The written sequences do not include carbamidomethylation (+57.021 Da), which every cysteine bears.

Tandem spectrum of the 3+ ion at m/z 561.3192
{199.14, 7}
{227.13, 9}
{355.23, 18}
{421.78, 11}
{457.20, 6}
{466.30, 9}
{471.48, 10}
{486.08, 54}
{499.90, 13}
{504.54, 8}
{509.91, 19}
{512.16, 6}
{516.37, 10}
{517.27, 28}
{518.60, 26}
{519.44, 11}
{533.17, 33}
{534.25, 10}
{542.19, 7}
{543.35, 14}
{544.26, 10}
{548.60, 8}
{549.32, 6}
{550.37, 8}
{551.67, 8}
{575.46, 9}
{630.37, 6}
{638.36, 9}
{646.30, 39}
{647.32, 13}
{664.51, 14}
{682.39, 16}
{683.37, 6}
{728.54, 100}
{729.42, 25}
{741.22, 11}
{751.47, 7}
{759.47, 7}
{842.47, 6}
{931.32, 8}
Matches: {"KLLPWIDGLLEAGEK": 0.99}
Calculated monoisotopic mass: 1680.9451 Da; Mass error: -5.5 ppm; Intensity explained: 36%; Cleavages seen: 6 of 14; Observed mass: 1680.936 Da; Residues whose order the peaks leave open: K1-L3, P4-W5, D7-G8, E11-K15
Peak identities:
533.17,y5
646.30,y6 +L
759.47,y7 +L
931.32,y9 +DG
466.30,y9^2
664.51,y12^2 +PWI
355.23,b3 +KLL
638.36,b5 +PW
751.47,b6 +I
518.60,b9^2 +DGL
575.46,b10^2 +L
457.20,y9-H2O^2
509.91,b9-H2O^2
534.25,y5 13C
647.32,y6 13C

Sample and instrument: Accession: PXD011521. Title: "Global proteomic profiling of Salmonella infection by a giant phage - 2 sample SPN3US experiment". The peptides result from digestion with trypsin. Recorded on LTQ Orbitrap Velos. Fragments were measured at unit resolution, so match them within 0.5 m/z.